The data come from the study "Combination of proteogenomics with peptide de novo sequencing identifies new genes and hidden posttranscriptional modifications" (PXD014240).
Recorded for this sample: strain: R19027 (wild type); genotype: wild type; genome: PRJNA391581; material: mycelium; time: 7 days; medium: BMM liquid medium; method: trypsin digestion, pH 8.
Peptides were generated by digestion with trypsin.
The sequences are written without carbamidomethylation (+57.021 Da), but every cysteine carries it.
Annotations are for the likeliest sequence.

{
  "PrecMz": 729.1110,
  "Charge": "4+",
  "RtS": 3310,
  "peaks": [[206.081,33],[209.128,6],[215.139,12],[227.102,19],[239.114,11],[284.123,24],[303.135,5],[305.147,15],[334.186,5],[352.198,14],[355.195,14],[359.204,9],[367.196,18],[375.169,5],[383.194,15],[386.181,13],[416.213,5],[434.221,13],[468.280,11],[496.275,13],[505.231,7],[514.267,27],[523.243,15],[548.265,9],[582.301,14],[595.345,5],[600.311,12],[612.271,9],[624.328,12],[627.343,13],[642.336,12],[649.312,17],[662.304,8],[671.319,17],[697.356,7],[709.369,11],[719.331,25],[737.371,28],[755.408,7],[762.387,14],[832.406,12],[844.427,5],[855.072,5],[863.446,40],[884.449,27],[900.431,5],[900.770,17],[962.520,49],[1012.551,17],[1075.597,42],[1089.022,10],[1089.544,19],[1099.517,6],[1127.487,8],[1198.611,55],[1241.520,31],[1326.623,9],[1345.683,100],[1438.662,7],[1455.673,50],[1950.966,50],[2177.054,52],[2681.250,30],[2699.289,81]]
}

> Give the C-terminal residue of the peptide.
The residue is lysine (K).

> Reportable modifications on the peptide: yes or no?
No, none.

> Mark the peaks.
y3 at 367.196, y4 at 514.267, y5 at 627.343, y6 at 755.408, y7 at 884.449, y8 at 1012.551, y10 at 1198.611, y11 at 1345.683, y16 at 1950.966, y18 at 2177.054, y18^2 at 1089.022, y22 at 2699.289, y22^3 at 900.431, b2 at 215.139, b3 at 352.198, b5 at 600.311, b6 at 737.371, b11^2 at 671.319, b12 at 1455.673, y7-NH3^2 at 434.221, y22-H2O at 2681.250, b3-H2O at 334.186, b5-H2O at 582.301, b11-H2O^2 at 662.304, b12-NH3 at 1438.662, b12-H2O^2 at 719.331, int(PE) at 227.102, int(HT) at 239.114, int(HTF) at 386.181, int(HTFH) at 523.243

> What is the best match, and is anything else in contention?
TLHTFHPEYTNNIFGEKEQIFGYK
Conf.: near certain, 99%
Close rivals: none
Likely interfering peptide: GPEVLVTLTTDQGK [z=2] - b3 at 284.123, b4 at 383.194, b5 at 496.275, y5 at 548.265, b6 at 595.345, y6 at 649.312, y8 at 863.446, y9 at 962.520, y10 at 1075.597